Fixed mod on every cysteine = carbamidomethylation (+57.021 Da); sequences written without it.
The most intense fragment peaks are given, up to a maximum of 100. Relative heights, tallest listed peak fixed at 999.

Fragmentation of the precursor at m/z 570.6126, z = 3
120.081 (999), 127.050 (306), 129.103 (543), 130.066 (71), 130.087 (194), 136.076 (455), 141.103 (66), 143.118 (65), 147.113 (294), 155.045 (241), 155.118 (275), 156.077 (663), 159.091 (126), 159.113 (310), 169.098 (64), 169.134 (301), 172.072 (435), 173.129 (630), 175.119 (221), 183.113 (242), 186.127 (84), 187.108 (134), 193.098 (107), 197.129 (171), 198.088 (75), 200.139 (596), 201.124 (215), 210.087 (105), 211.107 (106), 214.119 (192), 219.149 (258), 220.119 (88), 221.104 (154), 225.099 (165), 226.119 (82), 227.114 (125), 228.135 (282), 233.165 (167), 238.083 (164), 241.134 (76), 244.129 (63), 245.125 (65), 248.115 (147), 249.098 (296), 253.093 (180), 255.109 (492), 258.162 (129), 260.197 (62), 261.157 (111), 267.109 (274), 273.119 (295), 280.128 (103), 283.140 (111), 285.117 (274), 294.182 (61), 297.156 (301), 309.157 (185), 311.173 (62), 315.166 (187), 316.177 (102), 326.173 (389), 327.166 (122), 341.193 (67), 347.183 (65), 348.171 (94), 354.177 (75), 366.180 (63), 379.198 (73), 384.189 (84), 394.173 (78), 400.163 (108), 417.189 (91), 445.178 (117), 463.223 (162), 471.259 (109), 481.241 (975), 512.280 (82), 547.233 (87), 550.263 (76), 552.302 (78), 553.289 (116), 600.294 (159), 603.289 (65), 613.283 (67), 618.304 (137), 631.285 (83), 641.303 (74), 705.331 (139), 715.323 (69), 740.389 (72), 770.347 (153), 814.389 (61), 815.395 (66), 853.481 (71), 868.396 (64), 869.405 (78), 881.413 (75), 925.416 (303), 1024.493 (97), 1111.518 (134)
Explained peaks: immonium Y 136.076, b2-NH3 155.045, y1 156.077, b2 172.072, SVG-H2O internal 226.119, SVG internal 244.129, a3 245.125, b3-H2O 255.109, y2-H2O 267.109, b3 273.119, y2 285.117, NTV-H2O internal 297.156, NTV internal 315.166, PVE internal 326.173, b4-H2O 354.177, y3-H2O 366.180, y3 384.189, y4 481.241, y5-H2O 600.294, y5 618.304, y6 705.331, y7 868.396, y8 925.416, y9 1024.493, y10 1111.518
Candidate sequences: {"GNTVNLSVGYSHPVEH": "near certain, 99%"}
PTMs: none | Monoisotopic mass: 1708.8169 Da | Precursor error: -0.5 ppm | Protein match: Large ribosomal subunit protein uL6 (rplF, B4F1J9) | Residues: 100-115 | Measured neutral mass: 1708.816 Da | Cleavage: one end was not made by the enzyme

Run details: Species listed for the study: Candida albicans and Proteus mirabilis HI4320. Sample conditions: strain: HI4320; medium: KBM cell culture medium; treatment: none (unconditioned medium); time: 5 h. The digesting enzyme was trypsin. The data come from Q Exactive HF.